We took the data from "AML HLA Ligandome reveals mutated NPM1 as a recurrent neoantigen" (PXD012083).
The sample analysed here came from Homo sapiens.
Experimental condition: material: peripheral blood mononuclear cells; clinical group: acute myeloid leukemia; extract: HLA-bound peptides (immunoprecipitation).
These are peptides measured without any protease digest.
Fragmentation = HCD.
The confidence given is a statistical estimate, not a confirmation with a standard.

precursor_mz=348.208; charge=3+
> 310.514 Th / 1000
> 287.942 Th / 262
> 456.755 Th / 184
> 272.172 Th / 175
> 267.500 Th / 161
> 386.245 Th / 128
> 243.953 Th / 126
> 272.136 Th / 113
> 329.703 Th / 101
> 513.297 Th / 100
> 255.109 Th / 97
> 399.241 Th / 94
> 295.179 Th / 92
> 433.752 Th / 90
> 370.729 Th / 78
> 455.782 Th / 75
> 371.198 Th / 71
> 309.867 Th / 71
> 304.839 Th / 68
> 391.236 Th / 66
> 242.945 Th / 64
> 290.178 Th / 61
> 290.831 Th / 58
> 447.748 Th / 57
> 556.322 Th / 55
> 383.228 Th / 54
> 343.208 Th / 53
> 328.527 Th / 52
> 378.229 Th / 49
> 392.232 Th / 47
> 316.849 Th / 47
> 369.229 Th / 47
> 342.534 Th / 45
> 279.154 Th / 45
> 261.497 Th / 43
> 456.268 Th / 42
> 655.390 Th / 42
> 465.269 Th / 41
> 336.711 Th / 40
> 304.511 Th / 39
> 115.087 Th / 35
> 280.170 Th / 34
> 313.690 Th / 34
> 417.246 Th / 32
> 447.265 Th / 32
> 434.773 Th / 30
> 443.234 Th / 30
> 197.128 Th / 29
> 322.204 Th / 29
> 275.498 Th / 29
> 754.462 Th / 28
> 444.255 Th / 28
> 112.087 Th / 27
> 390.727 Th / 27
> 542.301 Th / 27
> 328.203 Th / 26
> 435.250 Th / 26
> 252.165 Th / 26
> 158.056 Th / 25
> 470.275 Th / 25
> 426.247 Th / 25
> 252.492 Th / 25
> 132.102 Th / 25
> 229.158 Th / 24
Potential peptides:
* DRVVRREI - confident, 98%
Modified residues: none
Intensity explained: 22%
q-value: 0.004
From protein: DNA mismatch repair protein Msh6 (MSH6, P52701)
Species: Homo sapiens
Measured neutral mass: 1041.602 Da
Assignments:
m/z 112.087: imm(R-NH3)
m/z 132.102: y1+
m/z 255.109: b2-NH3+
m/z 272.136: b2+
m/z 309.867: y7+++
m/z 313.690: b5++
m/z 336.711: y5++
m/z 342.534: p-NH3+++
m/z 343.208: a3+
m/z 383.228: b6-NH3++
m/z 386.245: y6++
m/z 417.246: y3+
m/z 447.748: b7-NH3++
m/z 455.782: y7-NH3++
m/z 456.268: b7++
m/z 470.275: b4+
m/z 556.322: y4-NH3+
m/z 655.390: y5-NH3+
m/z 754.462: y6-NH3+